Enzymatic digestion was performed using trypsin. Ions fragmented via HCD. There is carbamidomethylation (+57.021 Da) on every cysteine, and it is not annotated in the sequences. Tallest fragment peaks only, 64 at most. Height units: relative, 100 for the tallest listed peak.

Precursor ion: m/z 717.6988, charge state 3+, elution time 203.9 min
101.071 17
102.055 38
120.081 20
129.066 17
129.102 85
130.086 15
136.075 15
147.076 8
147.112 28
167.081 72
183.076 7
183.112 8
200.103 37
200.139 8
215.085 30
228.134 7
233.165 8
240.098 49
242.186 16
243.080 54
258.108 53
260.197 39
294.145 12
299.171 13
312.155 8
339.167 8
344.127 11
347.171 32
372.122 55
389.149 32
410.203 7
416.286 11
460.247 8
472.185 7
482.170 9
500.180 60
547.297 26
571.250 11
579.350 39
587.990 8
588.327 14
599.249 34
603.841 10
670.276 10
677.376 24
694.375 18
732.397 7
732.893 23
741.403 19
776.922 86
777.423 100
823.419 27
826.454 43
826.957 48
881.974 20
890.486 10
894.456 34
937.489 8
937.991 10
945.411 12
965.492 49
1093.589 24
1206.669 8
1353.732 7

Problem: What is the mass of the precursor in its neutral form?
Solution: Subtract 1.00728 from the m/z and multiply the result by 3: 2150.075 Da.

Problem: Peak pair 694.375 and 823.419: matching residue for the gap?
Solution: Here the gap is 129.044, a match for glutamate (E) with its residue mass of 129.043.

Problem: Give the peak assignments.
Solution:
101.07  Imm-Q
102.06  Imm-E
120.08  Imm-F
129.10  y1-H2O
130.09  y1-NH3
136.08  Imm-Y
147.11  y1
200.10  AQ internal
200.14  KA internal
215.09  a2
228.13  QV internal
240.10  EQ-H2O internal
242.19  y2-H2O
243.08  b2
258.11  EQ internal
260.20  y2
299.17  QVA internal
344.13  a3
347.17  AQF internal
372.12  b3
389.15  MEQ internal
416.29  y4
472.19  a4
482.17  b4-H2O
500.18  b4
547.30  y10^2
571.25  a5
579.35  y5
599.25  b5
603.84  y11^2
677.38  y12^2
694.38  y6
732.40  y13-H2O^2
732.89  y13-NH3^2
741.40  y13^2
776.92  y14^2
777.42  y14^2 13C
823.42  y7
826.45  y15^2
826.96  y15^2 13C
881.97  y16-NH3^2
890.49  y16^2
894.46  y8
945.41  b8
965.49  y9
1093.59  y10
1206.67  y11
1353.73  y12

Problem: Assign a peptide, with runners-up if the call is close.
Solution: [-17.0265]-QMEQVAQFLKAAEDYGVIK (confidence 99%)

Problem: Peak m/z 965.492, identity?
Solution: Peak at m/z 965.492, assigned y9: the last 9 residues (AAEDYGVIK), charge 1+.